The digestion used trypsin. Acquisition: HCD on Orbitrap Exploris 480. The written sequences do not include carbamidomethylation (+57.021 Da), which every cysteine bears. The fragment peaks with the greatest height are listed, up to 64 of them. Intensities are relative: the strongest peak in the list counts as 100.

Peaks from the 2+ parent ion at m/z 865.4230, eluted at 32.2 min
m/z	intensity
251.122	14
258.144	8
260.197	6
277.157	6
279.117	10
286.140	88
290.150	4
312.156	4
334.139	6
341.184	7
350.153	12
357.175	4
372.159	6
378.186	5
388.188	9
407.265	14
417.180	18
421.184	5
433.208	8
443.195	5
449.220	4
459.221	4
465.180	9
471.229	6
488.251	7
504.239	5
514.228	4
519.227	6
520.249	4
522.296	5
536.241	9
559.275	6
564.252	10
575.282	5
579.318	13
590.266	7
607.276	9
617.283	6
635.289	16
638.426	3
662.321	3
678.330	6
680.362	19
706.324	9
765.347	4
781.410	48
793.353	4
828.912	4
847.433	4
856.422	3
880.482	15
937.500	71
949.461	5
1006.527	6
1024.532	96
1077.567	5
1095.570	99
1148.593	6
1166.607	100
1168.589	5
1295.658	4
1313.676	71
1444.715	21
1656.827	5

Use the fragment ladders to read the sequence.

A neutral mass of 1728.831 Da follows from the precursor at m/z 865.4230 with charge 2+.

The y series is read from the C-terminus and starts from water plus a proton (19.018):
y2 260.197: +241.179 = a gap, perhaps K + L/I
y3 407.265: +147.068 = F
y4 522.296: +115.031 = D
y5 579.318: +57.022 = G
y6 680.362: +101.044 = T
y7 781.410: +101.048 = T
y8 880.482: +99.072 = V
y9 937.500: +57.018 = G
y10 1024.532: +87.032 = S
y11 1095.570: +71.038 = A
y12 1166.607: +71.037 = A
y13 1313.676: +147.069 = F
y14 1444.715: +131.039 = M
Delta (MH+ - last y): 285.12 = a gap, perhaps E + R

We read the b series from the N-terminus, starting from a proton (1.007):
b? 286.140: +285.133 = a gap, perhaps E + R, or V + W
b? 417.180: +131.040 = M
b? 564.252: +147.072 = F
b? 635.289: +71.037 = A
b? 706.324: +71.035 = A
b? 793.353: +87.029 = S

Combined: [285.133]MFAASGVTTGDF[241.179]. These steps give only the mass of each gap.

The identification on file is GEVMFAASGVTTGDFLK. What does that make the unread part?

The gap of 285.133 is GEV, calculated 285.132.
The gap of 241.179 is LK, calculated 241.179.
Calculated mass 1728.839 Da; observed 1728.831 Da.

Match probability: 99%
Annotation:
- internal-MF-CO, 251.12
- a3, 258.14
- y2, 260.20
- internal-MF, 279.12
- b3, 286.14
- internal-FAA, 290.15
- internal-MFA, 350.15
- internal-VMF, 378.19
- y3, 407.27
- b4, 417.18
- internal-GDFL, 433.21
- internal-VMFA, 449.22
- y4, 522.30
- b5, 564.25
- y5, 579.32
- b6, 635.29
- a7, 678.33
- y6, 680.36
- b7, 706.32
- y7, 781.41
- b8, 793.35
- precursor-H2O++, 856.42
- y8, 880.48
- y9, 937.50
- y10-H2O, 1006.53
- y10, 1024.53
- y11-H2O, 1077.57
- y11, 1095.57
- y12-H2O, 1148.59
- y12, 1166.61
- y13-H2O, 1295.66
- y13, 1313.68
- y14, 1444.72